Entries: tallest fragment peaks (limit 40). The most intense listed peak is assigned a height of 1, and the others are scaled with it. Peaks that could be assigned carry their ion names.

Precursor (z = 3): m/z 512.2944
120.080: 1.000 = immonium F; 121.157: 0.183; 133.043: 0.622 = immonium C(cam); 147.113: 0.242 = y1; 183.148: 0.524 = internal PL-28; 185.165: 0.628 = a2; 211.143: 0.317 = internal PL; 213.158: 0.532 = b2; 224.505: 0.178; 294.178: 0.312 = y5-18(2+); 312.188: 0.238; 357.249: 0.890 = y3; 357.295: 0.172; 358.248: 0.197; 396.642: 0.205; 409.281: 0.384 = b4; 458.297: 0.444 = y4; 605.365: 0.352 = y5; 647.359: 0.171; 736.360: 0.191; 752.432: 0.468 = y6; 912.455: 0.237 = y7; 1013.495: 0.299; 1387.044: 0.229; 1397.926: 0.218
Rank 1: LVVPLTC[Carbamidomethyl]FFTPLK
Certainty: secure
PTMs: carbamidomethylation on C7 | Calculated mass: 1533.8629 Da | Error: -1.0 ppm | Cleavages seen: 8 of 12 | Protein match: Protein transport protein SEC23 (sec-23, Q9U2Z1) | Taxon: Caenorhabditis elegans | Measured neutral mass: 1533.861 Da | Residues the ladder does not order: L1-V2, V3-P4, L5-T6, P11-L12

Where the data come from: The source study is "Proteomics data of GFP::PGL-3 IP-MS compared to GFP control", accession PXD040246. Organism of origin: Caenorhabditis elegans. Conditions of this sample: material: embryos; treatment: heat stress (26 °C); extract: GFP-Trap immunoprecipitation. Enzymatic digestion was performed using trypsin. The instrument in this experiment was Orbitrap Exploris 480; ions were fragmented by HCD.